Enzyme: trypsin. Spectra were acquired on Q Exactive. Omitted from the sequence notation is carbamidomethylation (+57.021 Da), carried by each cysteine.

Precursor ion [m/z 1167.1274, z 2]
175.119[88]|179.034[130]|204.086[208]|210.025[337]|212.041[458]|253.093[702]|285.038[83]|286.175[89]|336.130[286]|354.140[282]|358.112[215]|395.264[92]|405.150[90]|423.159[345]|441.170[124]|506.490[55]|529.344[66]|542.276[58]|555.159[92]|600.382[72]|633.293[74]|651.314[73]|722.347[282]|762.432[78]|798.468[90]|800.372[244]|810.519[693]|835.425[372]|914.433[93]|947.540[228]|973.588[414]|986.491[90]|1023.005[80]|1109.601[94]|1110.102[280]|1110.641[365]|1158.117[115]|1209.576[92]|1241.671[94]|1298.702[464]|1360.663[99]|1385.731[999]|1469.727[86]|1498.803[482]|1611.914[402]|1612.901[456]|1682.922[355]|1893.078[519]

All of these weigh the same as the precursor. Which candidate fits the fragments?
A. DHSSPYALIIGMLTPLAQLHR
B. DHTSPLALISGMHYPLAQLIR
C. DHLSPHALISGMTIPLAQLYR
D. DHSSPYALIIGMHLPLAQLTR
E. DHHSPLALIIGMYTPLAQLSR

It is B, DHTSPLALISGMHYPLAQLIR. The number of matched b and y ions is 3 for A, 21 for B, 5 for C, 4 for D and 3 for E.

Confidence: 0.99
Labelled peaks:
y1+	175.119
b2+	253.093
b3-H2O+	336.130
b3+	354.140
internal-PLAL	395.264
b4-H2O+	423.159
b4+	441.170
y4+	529.344
y5+	600.382
b6-H2O+	633.293
b6+	651.314
b7+	722.347
y7+	810.519
b8+	835.425
y8+	973.588
y20++	1109.601
y9+	1110.641
precursor-H2O++	1158.117
y10+	1241.671
y11+	1298.702
b13+	1360.663
y12+	1385.731
y13+	1498.803
y14+	1611.914
y15+	1682.922
y17+	1893.078